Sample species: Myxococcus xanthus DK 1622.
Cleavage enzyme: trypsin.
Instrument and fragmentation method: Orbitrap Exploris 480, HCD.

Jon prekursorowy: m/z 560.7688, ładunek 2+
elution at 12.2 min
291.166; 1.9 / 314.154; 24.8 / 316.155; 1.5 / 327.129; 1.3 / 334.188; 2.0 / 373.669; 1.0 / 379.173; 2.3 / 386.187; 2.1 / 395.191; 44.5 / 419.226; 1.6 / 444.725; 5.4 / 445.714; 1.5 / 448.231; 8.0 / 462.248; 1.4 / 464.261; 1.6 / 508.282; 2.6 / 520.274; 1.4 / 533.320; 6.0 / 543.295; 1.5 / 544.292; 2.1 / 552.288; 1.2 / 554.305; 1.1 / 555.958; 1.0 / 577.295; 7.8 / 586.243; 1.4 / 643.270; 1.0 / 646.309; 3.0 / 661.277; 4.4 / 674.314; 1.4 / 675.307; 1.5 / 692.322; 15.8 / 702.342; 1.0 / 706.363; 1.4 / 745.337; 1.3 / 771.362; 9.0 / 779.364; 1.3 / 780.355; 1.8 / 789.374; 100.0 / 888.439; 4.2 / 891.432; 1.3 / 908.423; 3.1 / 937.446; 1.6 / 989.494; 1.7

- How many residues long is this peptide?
  Its length is 11 residues.

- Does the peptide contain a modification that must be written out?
  Yep: deamidation on N5.

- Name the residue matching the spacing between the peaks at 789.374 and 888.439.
  Subtraction gives 99.065, which matches the residue mass of valine (V) (99.068).

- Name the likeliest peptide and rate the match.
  {"MTVPN(+0.98)GTQSGK": "near certain"}

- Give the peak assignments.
  y8 (789.374); y8++ (395.191); b3-H2O (314.154); y7 (692.322); y8-H2O (771.362); y6 (577.295); y9++ (444.725); y9 (888.439); y8-H2O++ (386.187); y3 (291.166); y10 (989.494); y4 (419.226); y7-H2O (674.314); y5 (520.274); PN(+0.98)GTQS internal (586.243)